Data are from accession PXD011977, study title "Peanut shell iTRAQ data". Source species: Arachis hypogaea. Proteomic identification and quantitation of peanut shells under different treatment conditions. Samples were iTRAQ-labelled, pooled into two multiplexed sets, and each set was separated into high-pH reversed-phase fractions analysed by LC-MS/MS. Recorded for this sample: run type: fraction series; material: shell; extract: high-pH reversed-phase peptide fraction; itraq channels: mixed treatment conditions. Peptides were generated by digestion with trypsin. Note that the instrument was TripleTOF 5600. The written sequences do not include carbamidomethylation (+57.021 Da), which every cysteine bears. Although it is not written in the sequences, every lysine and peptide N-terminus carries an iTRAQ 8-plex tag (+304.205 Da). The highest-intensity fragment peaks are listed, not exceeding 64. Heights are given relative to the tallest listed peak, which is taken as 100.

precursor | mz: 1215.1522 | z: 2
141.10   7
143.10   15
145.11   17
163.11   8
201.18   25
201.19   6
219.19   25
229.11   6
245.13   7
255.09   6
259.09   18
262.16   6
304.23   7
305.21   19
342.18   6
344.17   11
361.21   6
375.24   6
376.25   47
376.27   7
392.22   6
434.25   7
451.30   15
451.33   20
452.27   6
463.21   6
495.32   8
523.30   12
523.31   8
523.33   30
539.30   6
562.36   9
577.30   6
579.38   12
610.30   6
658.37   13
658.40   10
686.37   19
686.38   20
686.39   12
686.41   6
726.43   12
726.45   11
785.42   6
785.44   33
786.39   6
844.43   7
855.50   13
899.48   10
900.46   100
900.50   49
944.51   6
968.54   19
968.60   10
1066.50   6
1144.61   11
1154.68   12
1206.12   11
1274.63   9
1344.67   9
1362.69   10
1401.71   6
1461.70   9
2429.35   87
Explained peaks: b5 (900.46) | b1 (376.25) | b4 (785.44) | b3 (686.38) | y1 (451.33) | whole tag (305.21) | y4 (855.50) | y2 (579.38) | y7 (1154.68) | y3 (726.45) | b7 (1144.61) | precursor-18(2+) (1206.12) | b9 (1362.69) | y5 (968.60) | a3 (658.40) | y2-17 (562.36) | b10 (1461.70) | b9-18 (1344.67) | a2 (495.32) | b2 (523.31) | internal-PFMS (463.21)
Likeliest peptide: AFYVDPFMSVLEFQK
Certainty: 0.99
PTMs: only the fixed ones
Theoretical neutral mass: 2428.2962 Da
Explained intensity: 42%
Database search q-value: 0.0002
Organism: Arachis hypogaea
Neutral mass: 2428.290 Da